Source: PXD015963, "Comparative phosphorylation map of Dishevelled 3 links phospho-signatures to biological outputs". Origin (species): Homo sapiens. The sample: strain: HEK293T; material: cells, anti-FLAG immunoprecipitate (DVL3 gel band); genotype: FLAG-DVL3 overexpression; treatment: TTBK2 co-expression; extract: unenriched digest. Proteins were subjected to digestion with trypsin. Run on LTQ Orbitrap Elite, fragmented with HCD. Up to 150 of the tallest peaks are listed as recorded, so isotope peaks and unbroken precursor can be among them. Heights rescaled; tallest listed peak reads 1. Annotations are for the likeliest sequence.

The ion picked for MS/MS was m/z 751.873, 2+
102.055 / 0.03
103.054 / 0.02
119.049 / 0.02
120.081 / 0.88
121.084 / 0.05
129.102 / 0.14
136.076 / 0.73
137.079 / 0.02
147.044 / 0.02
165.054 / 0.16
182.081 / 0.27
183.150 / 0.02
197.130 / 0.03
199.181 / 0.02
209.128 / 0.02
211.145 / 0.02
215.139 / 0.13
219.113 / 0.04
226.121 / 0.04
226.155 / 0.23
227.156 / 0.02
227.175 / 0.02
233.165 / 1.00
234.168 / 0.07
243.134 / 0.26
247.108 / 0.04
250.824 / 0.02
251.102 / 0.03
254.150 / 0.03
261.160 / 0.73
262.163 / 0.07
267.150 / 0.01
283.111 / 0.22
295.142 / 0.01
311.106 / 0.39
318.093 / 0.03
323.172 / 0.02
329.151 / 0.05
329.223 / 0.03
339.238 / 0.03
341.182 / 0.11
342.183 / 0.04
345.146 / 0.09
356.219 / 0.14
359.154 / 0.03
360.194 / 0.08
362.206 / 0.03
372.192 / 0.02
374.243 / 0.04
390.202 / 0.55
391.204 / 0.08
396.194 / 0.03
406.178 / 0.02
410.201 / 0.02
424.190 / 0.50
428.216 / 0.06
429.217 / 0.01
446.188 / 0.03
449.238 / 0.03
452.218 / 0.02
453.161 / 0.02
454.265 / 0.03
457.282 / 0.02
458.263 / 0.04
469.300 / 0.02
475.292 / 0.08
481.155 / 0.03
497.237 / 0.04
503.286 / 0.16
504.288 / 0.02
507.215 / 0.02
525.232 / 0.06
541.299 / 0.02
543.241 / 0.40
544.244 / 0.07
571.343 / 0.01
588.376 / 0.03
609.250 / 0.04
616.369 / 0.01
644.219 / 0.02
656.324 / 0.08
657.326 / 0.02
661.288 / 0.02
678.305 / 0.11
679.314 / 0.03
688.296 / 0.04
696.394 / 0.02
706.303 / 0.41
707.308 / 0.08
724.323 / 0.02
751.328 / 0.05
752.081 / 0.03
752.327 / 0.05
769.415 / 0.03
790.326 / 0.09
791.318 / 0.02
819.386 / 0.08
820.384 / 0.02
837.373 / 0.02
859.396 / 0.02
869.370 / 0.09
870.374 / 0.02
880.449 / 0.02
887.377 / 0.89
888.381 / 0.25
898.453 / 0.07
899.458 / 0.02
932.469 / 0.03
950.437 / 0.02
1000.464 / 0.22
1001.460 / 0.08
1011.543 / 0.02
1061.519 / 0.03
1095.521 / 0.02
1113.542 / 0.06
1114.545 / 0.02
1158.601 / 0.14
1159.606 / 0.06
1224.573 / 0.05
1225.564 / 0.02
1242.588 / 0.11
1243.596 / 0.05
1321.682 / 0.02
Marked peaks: 182.081 [y(1) +Y], 345.146 [y(2) +Y], 790.326 [y(6)], 887.377 [y(7) +P], 1000.464 [y(8) +L], 1113.542 [y(9) +L], 1242.588 [y(10) +E], 261.160 [b(2) +FL], 390.202 [b(3) +E], 503.286 [b(4) +L], 616.369 [b(5) +L], 1158.601 [b(10)], 644.219 [y(5)-H2O], 869.370 [y(7)-H2O], 1224.573 [y(10)-H2O], 372.192 [b(3)-H2O], 233.165 [a(2)], 362.206 [a(3)], 475.292 [a(4)], 588.376 [a(5)], 183.150 [internal LP-CO], 199.181 [internal LL-CO], 211.145 [internal LP], 215.139 [internal LE-CO], 226.155 [internal PK], 227.175 [internal LL], 243.134 [internal LE], 318.093 [internal DSD], 339.238 [internal LPK], 341.182 [internal PKD], 356.219 [internal LEL], 428.216 [internal PKDS], 446.188 [internal KDSD], 454.265 [internal LPKD], 469.300 [internal LELL], 481.155 [internal DSDY], 543.241 [internal PKDSD], 706.303 [internal PKDSDY], 102.055 [immonium E], 120.081 [immonium F], 136.076 [immonium Y], 121.084 [immonium F iso1], 137.079 [immonium Y iso1], 227.156 [internal PK iso1], 234.168 [a(2) iso1], 262.163 [b(2) iso1], 342.183 [internal PKD iso1], 391.204 [b(3) iso1], 429.217 [internal PKDS iso1], 504.288 [b(4) iso1], 544.244 [internal PKDSD iso1], 707.308 [internal PKDSDY iso1], 870.374 [y(7)-H2O iso1], 888.381 [y(7) iso1], 1001.460 [y(8) iso1], 1114.545 [y(9) iso1], 1159.606 [b(10) iso1], 1243.596 [y(10) iso1]
Best candidate: FLELLPKDSDYY
Estimated probability: 99%
Mods: none | Intensity explained: 74% | Protein: AP-2 complex subunit beta (AP2B1, P63010) | Residues: 266-277 | Stretches of unproven order: F1-L2, K7-D10